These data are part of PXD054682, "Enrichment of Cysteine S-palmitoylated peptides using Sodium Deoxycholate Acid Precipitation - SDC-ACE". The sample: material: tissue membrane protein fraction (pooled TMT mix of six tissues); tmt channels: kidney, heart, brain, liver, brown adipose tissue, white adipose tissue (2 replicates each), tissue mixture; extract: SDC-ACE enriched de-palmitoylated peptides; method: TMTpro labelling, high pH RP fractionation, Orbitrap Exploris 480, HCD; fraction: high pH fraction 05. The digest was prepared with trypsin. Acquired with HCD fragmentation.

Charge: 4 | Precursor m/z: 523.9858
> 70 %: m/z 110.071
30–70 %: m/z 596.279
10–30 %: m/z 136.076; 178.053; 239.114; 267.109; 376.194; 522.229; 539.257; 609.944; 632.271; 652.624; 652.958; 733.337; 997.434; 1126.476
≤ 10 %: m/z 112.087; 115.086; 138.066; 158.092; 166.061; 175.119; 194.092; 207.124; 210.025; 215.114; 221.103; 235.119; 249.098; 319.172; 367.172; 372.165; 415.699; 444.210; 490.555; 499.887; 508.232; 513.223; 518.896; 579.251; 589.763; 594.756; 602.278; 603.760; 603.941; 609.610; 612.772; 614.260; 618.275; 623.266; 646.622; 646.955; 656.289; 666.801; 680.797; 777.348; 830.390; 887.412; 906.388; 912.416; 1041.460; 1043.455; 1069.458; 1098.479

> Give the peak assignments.
110.071 (immonium H), 596.279 (y6), 632.271 (b12++), 136.076 (immonium Y), 733.337 (y7), 267.109 (b2), 652.958 (y19+++ iso1), 609.944 (y18+++ iso1), 522.229 (b10++), 539.257 (y5), 239.114 (a2), 376.194 (y4), 652.624 (y19+++), 609.610 (y18+++), 367.172 (y7++), 623.266 (b12-H2O++), 887.412 (y9), 175.119 (y1), 830.390 (y8), 513.223 (b10-H2O++), 249.098 (b2-H2O), 207.124 (int PH-CO), 603.760 (b11++), 158.092 (y1-NH3), 415.699 (y8++), 444.210 (y9++), 499.887 (b14+++), 656.289 (y13++), 680.797 (b13++), 112.087 (immonium R-NH3), 235.119 (int PH), 1043.455 (b10), 215.114 (y2-NH3), 518.896 (b15+++), 612.772 (y12++), 579.251 (y6-NH3), 319.172 (y3), 594.756 (b11-H2O++)

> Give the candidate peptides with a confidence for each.
HESGSRQSSSYGPHGYGSGR (confidence 99%)

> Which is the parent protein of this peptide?
Hornerin (HRNR, Q86YZ3, Homo sapiens), residues 548 to 567.